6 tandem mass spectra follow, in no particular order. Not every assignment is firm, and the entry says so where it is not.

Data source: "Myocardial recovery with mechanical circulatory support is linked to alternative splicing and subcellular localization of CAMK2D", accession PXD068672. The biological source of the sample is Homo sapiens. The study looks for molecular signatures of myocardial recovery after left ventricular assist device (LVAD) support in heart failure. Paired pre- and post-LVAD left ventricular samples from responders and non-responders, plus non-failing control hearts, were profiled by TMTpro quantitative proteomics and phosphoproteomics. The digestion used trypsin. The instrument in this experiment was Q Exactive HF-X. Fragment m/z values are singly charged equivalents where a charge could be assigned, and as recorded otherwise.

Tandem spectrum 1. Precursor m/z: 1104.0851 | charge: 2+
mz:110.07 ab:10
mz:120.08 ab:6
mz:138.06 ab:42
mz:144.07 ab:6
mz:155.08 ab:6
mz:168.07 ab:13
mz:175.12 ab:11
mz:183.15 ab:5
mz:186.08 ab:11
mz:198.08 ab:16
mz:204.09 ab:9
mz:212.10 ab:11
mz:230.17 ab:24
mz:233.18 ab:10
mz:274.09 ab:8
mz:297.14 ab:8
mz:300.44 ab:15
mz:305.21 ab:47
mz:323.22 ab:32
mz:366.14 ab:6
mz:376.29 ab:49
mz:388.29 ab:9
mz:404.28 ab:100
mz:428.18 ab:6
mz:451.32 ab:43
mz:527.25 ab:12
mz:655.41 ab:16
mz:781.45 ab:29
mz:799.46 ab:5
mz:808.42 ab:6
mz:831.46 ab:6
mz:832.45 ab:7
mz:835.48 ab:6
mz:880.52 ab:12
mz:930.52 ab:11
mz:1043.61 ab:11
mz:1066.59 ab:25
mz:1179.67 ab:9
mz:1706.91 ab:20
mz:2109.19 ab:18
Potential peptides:
  (tmtpro)-VPSENVLGEVGS(ph)GFK(tmtpro): 0.99
Chemical formula: C83[13C]14H158N19[15N]4O32P
Mass error: +1.1 ppm
Share of listed intensity explained: 56%
Cleavages seen: 6 of 14
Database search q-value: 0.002
Organism: Homo sapiens
Marked peaks:
mz:110.07 ab:10 ion:unassigned
mz:120.08 ab:6 ion:Imm-F
mz:138.06 ab:42 ion:unassigned
mz:144.07 ab:6 ion:unassigned
mz:155.08 ab:6 ion:unassigned
mz:168.07 ab:13 ion:unassigned
mz:175.12 ab:11 ion:unassigned
mz:183.15 ab:5 ion:unassigned
mz:186.08 ab:11 ion:unassigned
mz:198.08 ab:16 ion:unassigned
mz:204.09 ab:9 ion:unassigned
mz:212.10 ab:11 ion:unassigned
mz:230.17 ab:24 ion:unassigned
mz:233.18 ab:10 ion:unassigned
mz:274.09 ab:8 ion:unassigned
mz:297.14 ab:8 ion:unassigned
mz:300.44 ab:15 ion:unassigned
mz:305.21 ab:47 ion:intact tag
mz:323.22 ab:32 ion:unassigned
mz:366.14 ab:6 ion:unassigned
mz:376.29 ab:49 ion:a1
mz:388.29 ab:9 ion:unassigned
mz:404.28 ab:100 ion:b1
mz:428.18 ab:6 ion:internal PSEN
mz:451.32 ab:43 ion:y1
mz:527.25 ab:12 ion:internal PSENV
mz:655.41 ab:16 ion:y3
mz:781.45 ab:29 ion:y5-H3PO4
mz:799.46 ab:5 ion:unassigned
mz:808.42 ab:6 ion:unassigned
mz:831.46 ab:6 ion:b5
mz:832.45 ab:7 ion:b5 isotope
mz:835.48 ab:6 ion:unassigned
mz:880.52 ab:12 ion:y6-H3PO4
mz:930.52 ab:11 ion:b6
mz:1043.61 ab:11 ion:b7
mz:1066.59 ab:25 ion:y8-H3PO4
mz:1179.67 ab:9 ion:y9-H3PO4
mz:1706.91 ab:20 ion:unassigned
mz:2109.19 ab:18 ion:unassigned

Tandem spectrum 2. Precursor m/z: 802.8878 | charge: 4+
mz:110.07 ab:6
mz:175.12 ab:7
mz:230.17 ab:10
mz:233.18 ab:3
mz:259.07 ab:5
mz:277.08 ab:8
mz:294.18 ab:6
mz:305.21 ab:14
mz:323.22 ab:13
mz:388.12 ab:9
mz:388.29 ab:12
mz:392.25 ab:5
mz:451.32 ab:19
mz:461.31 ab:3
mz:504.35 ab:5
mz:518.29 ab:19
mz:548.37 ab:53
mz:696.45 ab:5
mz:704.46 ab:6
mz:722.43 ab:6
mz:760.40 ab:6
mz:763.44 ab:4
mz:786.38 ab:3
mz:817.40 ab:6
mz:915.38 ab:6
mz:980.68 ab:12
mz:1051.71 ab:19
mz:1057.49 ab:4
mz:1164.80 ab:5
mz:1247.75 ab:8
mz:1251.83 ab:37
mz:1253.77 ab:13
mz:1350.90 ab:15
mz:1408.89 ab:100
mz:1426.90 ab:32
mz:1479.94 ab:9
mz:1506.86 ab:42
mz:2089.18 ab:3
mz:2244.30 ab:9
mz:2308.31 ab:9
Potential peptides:
  (tmtpro)-SGS(ph)PSDNS(ph)GAEEM(ox)EVSLAK(tmtpro)PK(tmtpro): 0.95
Chemical formula: C110[13C]21H219N27[15N]6O52P2S
Mass error: -0.3 ppm
Share of listed intensity explained: 40%
Cleavages seen: 10 of 20
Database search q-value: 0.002
Organism: Homo sapiens
Marked peaks:
mz:110.07 ab:6 ion:unassigned
mz:175.12 ab:7 ion:unassigned
mz:230.17 ab:10 ion:unassigned
mz:233.18 ab:3 ion:unassigned
mz:259.07 ab:5 ion:unassigned
mz:277.08 ab:8 ion:unassigned
mz:294.18 ab:6 ion:unassigned
mz:305.21 ab:14 ion:intact tag
mz:323.22 ab:13 ion:unassigned
mz:388.12 ab:9 ion:unassigned
mz:388.29 ab:12 ion:unassigned
mz:392.25 ab:5 ion:b1
mz:451.32 ab:19 ion:y1
mz:461.31 ab:3 ion:unassigned
mz:504.35 ab:5 ion:unassigned
mz:518.29 ab:19 ion:b3-H3PO4
mz:548.37 ab:53 ion:y2
mz:696.45 ab:5 ion:unassigned
mz:704.46 ab:6 ion:internal SLAK(tmtpro)
mz:722.43 ab:6 ion:unassigned
mz:760.40 ab:6 ion:unassigned
mz:763.44 ab:4 ion:unassigned
mz:786.38 ab:3 ion:unassigned
mz:817.40 ab:6 ion:b6-H3PO4
mz:915.38 ab:6 ion:b6
mz:980.68 ab:12 ion:y3
mz:1051.71 ab:19 ion:y4
mz:1057.49 ab:4 ion:unassigned
mz:1164.80 ab:5 ion:y5
mz:1247.75 ab:8 ion:unassigned
mz:1251.83 ab:37 ion:y6
mz:1253.77 ab:13 ion:unassigned
mz:1350.90 ab:15 ion:y7
mz:1408.89 ab:100 ion:unassigned
mz:1426.90 ab:32 ion:unassigned
mz:1479.94 ab:9 ion:y8
mz:1506.86 ab:42 ion:unassigned
mz:2089.18 ab:3 ion:unassigned
mz:2244.30 ab:9 ion:unassigned
mz:2308.31 ab:9 ion:unassigned

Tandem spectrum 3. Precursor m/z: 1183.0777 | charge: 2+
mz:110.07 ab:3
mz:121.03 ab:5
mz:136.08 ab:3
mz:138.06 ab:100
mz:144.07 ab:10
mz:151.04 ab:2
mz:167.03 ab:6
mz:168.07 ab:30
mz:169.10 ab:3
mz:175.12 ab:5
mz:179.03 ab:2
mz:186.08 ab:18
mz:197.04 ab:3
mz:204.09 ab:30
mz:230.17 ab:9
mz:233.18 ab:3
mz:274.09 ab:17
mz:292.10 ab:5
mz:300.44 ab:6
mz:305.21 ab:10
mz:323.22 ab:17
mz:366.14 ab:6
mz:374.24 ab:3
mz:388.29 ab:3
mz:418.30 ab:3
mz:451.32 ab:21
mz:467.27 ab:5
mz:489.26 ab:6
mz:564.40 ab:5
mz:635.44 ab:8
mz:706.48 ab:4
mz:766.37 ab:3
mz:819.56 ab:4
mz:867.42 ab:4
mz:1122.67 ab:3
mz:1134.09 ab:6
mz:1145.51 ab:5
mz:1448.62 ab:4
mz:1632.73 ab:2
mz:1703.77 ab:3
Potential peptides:
  (tmtpro)-S(ph)DGGYTYDTSDLAAIK(tmtpro): 0.95
Chemical formula: C88[13C]14H160N19[15N]4O38P
Mass error: +1.1 ppm
Share of listed intensity explained: 24%
Cleavages seen: 6 of 15
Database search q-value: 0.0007
Organism: Homo sapiens
Marked peaks:
mz:110.07 ab:3 ion:unassigned
mz:121.03 ab:5 ion:unassigned
mz:136.08 ab:3 ion:Imm-Y
mz:138.06 ab:100 ion:unassigned
mz:144.07 ab:10 ion:unassigned
mz:151.04 ab:2 ion:unassigned
mz:167.03 ab:6 ion:unassigned
mz:168.07 ab:30 ion:unassigned
mz:169.10 ab:3 ion:unassigned
mz:175.12 ab:5 ion:unassigned
mz:179.03 ab:2 ion:unassigned
mz:186.08 ab:18 ion:unassigned
mz:197.04 ab:3 ion:unassigned
mz:204.09 ab:30 ion:unassigned
mz:230.17 ab:9 ion:unassigned
mz:233.18 ab:3 ion:unassigned
mz:274.09 ab:17 ion:unassigned
mz:292.10 ab:5 ion:unassigned
mz:300.44 ab:6 ion:unassigned
mz:305.21 ab:10 ion:intact tag
mz:323.22 ab:17 ion:unassigned
mz:366.14 ab:6 ion:unassigned
mz:374.24 ab:3 ion:unassigned
mz:388.29 ab:3 ion:unassigned
mz:418.30 ab:3 ion:unassigned
mz:451.32 ab:21 ion:y1
mz:467.27 ab:5 ion:unassigned
mz:489.26 ab:6 ion:b2-H3PO4
mz:564.40 ab:5 ion:y2
mz:635.44 ab:8 ion:y3
mz:706.48 ab:4 ion:y4
mz:766.37 ab:3 ion:b5-H3PO4
mz:819.56 ab:4 ion:y5
mz:867.42 ab:4 ion:b6-H3PO4
mz:1122.67 ab:3 ion:y8
mz:1134.09 ab:6 ion:precursor-H3PO4²⁺
mz:1145.51 ab:5 ion:b8-H3PO4
mz:1448.62 ab:4 ion:b11-H3PO4
mz:1632.73 ab:2 ion:b13-H3PO4
mz:1703.77 ab:3 ion:b14-H3PO4

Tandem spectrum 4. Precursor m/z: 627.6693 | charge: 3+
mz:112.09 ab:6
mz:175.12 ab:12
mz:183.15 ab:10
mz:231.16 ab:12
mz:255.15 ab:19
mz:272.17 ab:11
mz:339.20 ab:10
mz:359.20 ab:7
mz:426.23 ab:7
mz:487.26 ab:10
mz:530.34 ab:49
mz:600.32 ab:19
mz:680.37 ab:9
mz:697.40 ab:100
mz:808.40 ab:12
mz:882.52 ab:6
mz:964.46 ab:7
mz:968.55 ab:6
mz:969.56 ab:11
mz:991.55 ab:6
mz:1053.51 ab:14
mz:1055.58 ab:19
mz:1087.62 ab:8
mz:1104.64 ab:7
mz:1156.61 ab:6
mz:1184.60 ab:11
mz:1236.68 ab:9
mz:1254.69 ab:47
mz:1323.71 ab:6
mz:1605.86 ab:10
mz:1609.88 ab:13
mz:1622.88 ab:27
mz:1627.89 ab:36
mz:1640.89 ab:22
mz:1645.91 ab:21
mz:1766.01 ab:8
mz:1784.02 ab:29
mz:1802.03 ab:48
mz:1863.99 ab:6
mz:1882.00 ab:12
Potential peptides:
  (tmtpro)-RS(ph)PTSSAIPLQSPR: 0.98
Chemical formula: C71[13C]7H135N22[15N]2O27P
Mass error: +1.0 ppm
Share of listed intensity explained: 49%
Cleavages seen: 8 of 13
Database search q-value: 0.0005
Organism: Homo sapiens
Marked peaks:
mz:112.09 ab:6 ion:Imm-R-NH3
mz:175.12 ab:12 ion:y1
mz:183.15 ab:10 ion:unassigned
mz:231.16 ab:12 ion:b1²⁺
mz:255.15 ab:19 ion:y2-NH3
mz:272.17 ab:11 ion:y2
mz:339.20 ab:10 ion:internal PLQ
mz:359.20 ab:7 ion:y3
mz:426.23 ab:7 ion:internal PLQS
mz:487.26 ab:10 ion:y4
mz:530.34 ab:49 ion:b2-H3PO4
mz:600.32 ab:19 ion:a2
mz:680.37 ab:9 ion:y6-NH3
mz:697.40 ab:100 ion:y6
mz:808.40 ab:12 ion:b4-H2O
mz:882.52 ab:6 ion:unassigned
mz:964.46 ab:7 ion:unassigned
mz:968.55 ab:6 ion:y9
mz:969.56 ab:11 ion:unassigned
mz:991.55 ab:6 ion:unassigned
mz:1053.51 ab:14 ion:b7-H2O
mz:1055.58 ab:19 ion:y10
mz:1087.62 ab:8 ion:unassigned
mz:1104.64 ab:7 ion:unassigned
mz:1156.61 ab:6 ion:a8
mz:1184.60 ab:11 ion:b8
mz:1236.68 ab:9 ion:unassigned
mz:1254.69 ab:47 ion:unassigned
mz:1323.71 ab:6 ion:unassigned
mz:1605.86 ab:10 ion:unassigned
mz:1609.88 ab:13 ion:unassigned
mz:1622.88 ab:27 ion:unassigned
mz:1627.89 ab:36 ion:unassigned
mz:1640.89 ab:22 ion:unassigned
mz:1645.91 ab:21 ion:unassigned
mz:1766.01 ab:8 ion:unassigned
mz:1784.02 ab:29 ion:unassigned
mz:1802.03 ab:48 ion:unassigned
mz:1863.99 ab:6 ion:unassigned
mz:1882.00 ab:12 ion:unassigned

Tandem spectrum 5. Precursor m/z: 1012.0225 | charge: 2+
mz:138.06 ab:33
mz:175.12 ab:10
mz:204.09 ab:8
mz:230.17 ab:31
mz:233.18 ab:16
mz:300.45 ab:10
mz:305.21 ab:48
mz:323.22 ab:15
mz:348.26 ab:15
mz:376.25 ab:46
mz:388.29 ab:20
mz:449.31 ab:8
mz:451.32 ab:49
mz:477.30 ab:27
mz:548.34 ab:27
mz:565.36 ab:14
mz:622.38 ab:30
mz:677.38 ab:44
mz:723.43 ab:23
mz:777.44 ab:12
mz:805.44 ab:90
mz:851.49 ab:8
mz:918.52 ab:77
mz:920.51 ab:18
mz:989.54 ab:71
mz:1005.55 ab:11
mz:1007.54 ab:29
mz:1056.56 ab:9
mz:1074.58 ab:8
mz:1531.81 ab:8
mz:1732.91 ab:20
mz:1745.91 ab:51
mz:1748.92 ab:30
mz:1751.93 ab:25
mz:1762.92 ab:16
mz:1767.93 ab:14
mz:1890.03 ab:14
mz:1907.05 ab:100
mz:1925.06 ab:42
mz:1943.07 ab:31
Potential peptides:
  (tmtpro)-ATAEQISS(ph)QTGNK(tmtpro): 0.99
Chemical formula: C69[13C]14H142N19[15N]4O32P
Mass error: +1.2 ppm
Share of listed intensity explained: 50%
Cleavages seen: 12 of 12
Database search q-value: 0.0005
Organism: Homo sapiens
Marked peaks:
mz:138.06 ab:33 ion:unassigned
mz:175.12 ab:10 ion:unassigned
mz:204.09 ab:8 ion:unassigned
mz:230.17 ab:31 ion:unassigned
mz:233.18 ab:16 ion:unassigned
mz:300.45 ab:10 ion:unassigned
mz:305.21 ab:48 ion:intact tag
mz:323.22 ab:15 ion:unassigned
mz:348.26 ab:15 ion:a1
mz:376.25 ab:46 ion:b1
mz:388.29 ab:20 ion:unassigned
mz:449.31 ab:8 ion:a2
mz:451.32 ab:49 ion:y1
mz:477.30 ab:27 ion:b2
mz:548.34 ab:27 ion:b3
mz:565.36 ab:14 ion:y2
mz:622.38 ab:30 ion:y3
mz:677.38 ab:44 ion:b4
mz:723.43 ab:23 ion:y4
mz:777.44 ab:12 ion:a5
mz:805.44 ab:90 ion:b5
mz:851.49 ab:8 ion:y5
mz:918.52 ab:77 ion:b6
mz:920.51 ab:18 ion:y6-H3PO4
mz:989.54 ab:71 ion:unassigned
mz:1005.55 ab:11 ion:b7
mz:1007.54 ab:29 ion:y7-H3PO4
mz:1056.56 ab:9 ion:unassigned
mz:1074.58 ab:8 ion:b8-H3PO4
mz:1531.81 ab:8 ion:unassigned
mz:1732.91 ab:20 ion:unassigned
mz:1745.91 ab:51 ion:unassigned
mz:1748.92 ab:30 ion:unassigned
mz:1751.93 ab:25 ion:unassigned
mz:1762.92 ab:16 ion:unassigned
mz:1767.93 ab:14 ion:unassigned
mz:1890.03 ab:14 ion:unassigned
mz:1907.05 ab:100 ion:unassigned
mz:1925.06 ab:42 ion:unassigned
mz:1943.07 ab:31 ion:unassigned

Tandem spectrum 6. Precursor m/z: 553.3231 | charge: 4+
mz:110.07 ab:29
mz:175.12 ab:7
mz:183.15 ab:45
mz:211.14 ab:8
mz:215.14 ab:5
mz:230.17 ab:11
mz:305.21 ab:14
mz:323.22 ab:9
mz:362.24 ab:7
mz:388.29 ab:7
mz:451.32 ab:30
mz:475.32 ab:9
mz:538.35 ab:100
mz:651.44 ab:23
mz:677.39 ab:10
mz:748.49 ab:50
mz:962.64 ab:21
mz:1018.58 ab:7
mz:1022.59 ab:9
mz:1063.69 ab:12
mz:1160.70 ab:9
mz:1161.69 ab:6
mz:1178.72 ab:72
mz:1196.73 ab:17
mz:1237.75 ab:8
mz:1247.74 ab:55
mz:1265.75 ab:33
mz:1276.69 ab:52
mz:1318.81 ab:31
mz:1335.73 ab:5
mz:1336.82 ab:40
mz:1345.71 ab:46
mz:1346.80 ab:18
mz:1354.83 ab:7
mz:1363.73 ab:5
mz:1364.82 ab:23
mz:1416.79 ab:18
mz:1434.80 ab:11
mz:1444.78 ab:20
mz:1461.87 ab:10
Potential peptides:
  (tmtpro)-RK(tmtpro)S(ph)TDSVPISK(tmtpro): 0.75
  (tmtpro)-RK(tmtpro)STDS(ph)VPISK(tmtpro): 0.15
  (tmtpro)-RK(tmtpro)ST(ph)DSVPISK(tmtpro): 0.10
Organism: Homo sapiens
Marked peaks under the best match:
mz:110.07 ab:29 ion:unassigned
mz:175.12 ab:7 ion:unassigned
mz:183.15 ab:45 ion:internal PI-CO
mz:211.14 ab:8 ion:internal PI
mz:215.14 ab:5 ion:unassigned
mz:230.17 ab:11 ion:unassigned
mz:305.21 ab:14 ion:intact tag
mz:323.22 ab:9 ion:unassigned
mz:362.24 ab:7 ion:unassigned
mz:388.29 ab:7 ion:unassigned
mz:451.32 ab:30 ion:y1
mz:475.32 ab:9 ion:unassigned
mz:538.35 ab:100 ion:y2
mz:651.44 ab:23 ion:y3
mz:677.39 ab:10 ion:unassigned
mz:748.49 ab:50 ion:y4
mz:962.64 ab:21 ion:b3-H3PO4
mz:1018.58 ab:7 ion:unassigned
mz:1022.59 ab:9 ion:unassigned
mz:1063.69 ab:12 ion:b4-H3PO4
mz:1160.70 ab:9 ion:unassigned
mz:1161.69 ab:6 ion:unassigned
mz:1178.72 ab:72 ion:b5-H3PO4
mz:1196.73 ab:17 ion:unassigned
mz:1237.75 ab:8 ion:unassigned
mz:1247.74 ab:55 ion:unassigned
mz:1265.75 ab:33 ion:b6-H3PO4
mz:1276.69 ab:52 ion:b5
mz:1318.81 ab:31 ion:unassigned
mz:1335.73 ab:5 ion:a6
mz:1336.82 ab:40 ion:unassigned
mz:1345.71 ab:46 ion:b6-H2O
mz:1346.80 ab:18 ion:unassigned
mz:1354.83 ab:7 ion:unassigned
mz:1363.73 ab:5 ion:b6
mz:1364.82 ab:23 ion:b7-H3PO4
mz:1416.79 ab:18 ion:unassigned
mz:1434.80 ab:11 ion:unassigned
mz:1444.78 ab:20 ion:b7-H2O
mz:1461.87 ab:10 ion:b8-H3PO4